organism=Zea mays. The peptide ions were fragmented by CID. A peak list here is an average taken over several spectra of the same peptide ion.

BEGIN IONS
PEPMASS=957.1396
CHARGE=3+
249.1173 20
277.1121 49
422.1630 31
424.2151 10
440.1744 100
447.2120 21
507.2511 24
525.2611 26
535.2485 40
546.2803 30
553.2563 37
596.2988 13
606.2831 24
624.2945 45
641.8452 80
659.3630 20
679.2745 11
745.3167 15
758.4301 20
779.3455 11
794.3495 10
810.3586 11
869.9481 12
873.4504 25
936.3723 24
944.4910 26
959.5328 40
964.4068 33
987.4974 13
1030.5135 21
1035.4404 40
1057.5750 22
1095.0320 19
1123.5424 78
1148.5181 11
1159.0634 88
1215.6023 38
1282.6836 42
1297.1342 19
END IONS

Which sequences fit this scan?
EFYIAGESYAGHYVPQLADVIVEGNK
Match confidence: 99%

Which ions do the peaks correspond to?
440.1744 (b3), 1159.0634 (y22^2), 641.8452 (y12^2), 1123.5424 (y21^2), 277.1121 (b2), 624.2945 (b5), 1282.6836 (y12), 535.2485 (b4-H2O), 1215.6023 (y23^2), 553.2563 (b4), 422.1630 (b3-H2O), 546.2803 (y5), 525.2611 (a4), 944.4910 (y9), 873.4504 (y8), 606.2831 (b5-H2O), 1057.5750 (y10), 1030.5135 (y19^2), 447.2120 (y4), 758.4301 (y7), 249.1173 (a2), 659.3630 (y6), 1297.1342 (y24^2), 1095.0320 (y20^2), 596.2988 (a5), 869.9481 (y16^2), 810.3586 (b7), 424.2151 (internal FYI), 794.3495 (b14^2)

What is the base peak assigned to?
Ion b3 is the peak at m/z 440.1744: the first 3 residues (EFY), charge 1+.

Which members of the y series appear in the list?
y4, y5, y6, y7, y8, y9, y10, y12, y16, y19, y20, y21, y22, y23 and y24.